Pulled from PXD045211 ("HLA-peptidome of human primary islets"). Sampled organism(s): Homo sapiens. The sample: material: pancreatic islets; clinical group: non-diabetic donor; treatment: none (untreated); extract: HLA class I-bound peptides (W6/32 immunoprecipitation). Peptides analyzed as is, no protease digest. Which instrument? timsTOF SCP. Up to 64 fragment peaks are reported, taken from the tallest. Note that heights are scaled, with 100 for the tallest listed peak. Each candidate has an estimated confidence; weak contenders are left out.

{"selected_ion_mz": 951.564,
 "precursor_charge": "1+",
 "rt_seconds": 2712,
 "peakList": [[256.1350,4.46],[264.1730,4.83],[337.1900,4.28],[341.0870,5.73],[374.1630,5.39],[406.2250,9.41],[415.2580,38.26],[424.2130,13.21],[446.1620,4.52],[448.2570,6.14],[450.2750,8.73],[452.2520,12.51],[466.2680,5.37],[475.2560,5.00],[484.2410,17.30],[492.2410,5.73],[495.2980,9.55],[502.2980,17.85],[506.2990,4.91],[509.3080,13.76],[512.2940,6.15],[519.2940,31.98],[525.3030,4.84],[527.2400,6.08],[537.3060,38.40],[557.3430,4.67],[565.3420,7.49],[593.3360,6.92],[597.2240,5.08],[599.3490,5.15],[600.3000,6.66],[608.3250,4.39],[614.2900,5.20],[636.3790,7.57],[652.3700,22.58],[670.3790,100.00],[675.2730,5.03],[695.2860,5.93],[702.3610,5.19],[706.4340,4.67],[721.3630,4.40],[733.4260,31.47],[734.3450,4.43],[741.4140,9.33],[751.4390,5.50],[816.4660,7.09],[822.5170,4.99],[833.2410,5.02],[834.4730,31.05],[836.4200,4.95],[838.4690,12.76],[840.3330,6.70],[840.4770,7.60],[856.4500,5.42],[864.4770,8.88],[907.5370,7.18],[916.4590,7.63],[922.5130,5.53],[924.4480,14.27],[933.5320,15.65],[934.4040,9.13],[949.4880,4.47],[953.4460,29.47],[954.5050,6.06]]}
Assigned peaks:
y4	415.2580
y7 +PAS	670.3790
y8 +A	741.4140
y9 +P	838.4690
b5	450.2750
b6 +S	537.3060
b8 +PV	733.4260
b9 +T	834.4730
y7-H2O	652.3700
b6-H2O	519.2940
b9-H2O	816.4660
a6	509.3080
parent-H2O	933.5320
internal PAS	256.1350
internal PAPA	337.1900
internal PASPV	452.2520
Suggested sequence: LPAPASPVTV, probability 0.99
Modifications: none
Calculated monoisotopic mass: 950.5437 Da
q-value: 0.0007
Source protein: Claudin-23 (CLDN23, Q96B33)
Residues: 145-154
Organism: Homo sapiens
Observed mass: 950.557 Da
Order not fixed by the main ion series: P4-A5, P7-V8